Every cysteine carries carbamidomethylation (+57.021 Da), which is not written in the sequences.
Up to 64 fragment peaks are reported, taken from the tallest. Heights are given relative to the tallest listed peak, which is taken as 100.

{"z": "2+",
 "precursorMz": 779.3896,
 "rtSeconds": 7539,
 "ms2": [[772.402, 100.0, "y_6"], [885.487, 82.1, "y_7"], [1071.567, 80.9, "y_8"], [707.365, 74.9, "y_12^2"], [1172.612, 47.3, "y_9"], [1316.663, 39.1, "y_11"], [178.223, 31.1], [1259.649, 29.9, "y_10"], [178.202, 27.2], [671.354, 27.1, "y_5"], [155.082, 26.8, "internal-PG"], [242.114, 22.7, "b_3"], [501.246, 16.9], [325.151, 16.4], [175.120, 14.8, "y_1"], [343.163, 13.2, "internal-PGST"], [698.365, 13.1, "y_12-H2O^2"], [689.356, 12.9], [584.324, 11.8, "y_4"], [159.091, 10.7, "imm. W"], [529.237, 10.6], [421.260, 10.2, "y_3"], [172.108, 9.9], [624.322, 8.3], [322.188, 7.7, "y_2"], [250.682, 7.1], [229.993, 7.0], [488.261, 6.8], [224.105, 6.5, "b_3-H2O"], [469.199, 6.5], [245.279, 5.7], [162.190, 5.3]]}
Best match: GSPGSTWLTSYVFR [99%]
Elemental formula: C72H104N18O21; Calculated mass: 1556.7623 Da; Precursor mass error: +1.5 ppm; Bond coverage: 12 of 13; Stretches of unproven order: G1-S2

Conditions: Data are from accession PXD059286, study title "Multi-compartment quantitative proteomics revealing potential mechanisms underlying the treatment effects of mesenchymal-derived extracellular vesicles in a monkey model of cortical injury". The sample originates from Macaca mulatta. Conditions of this sample: material: depleted plasma; health: cortical injury of primary motor cortex; time: 14 days after injury (before second infusion). The enzyme used for digestion was trypsin. Instrument = Orbitrap Fusion Lumos; fragmentation = HCD.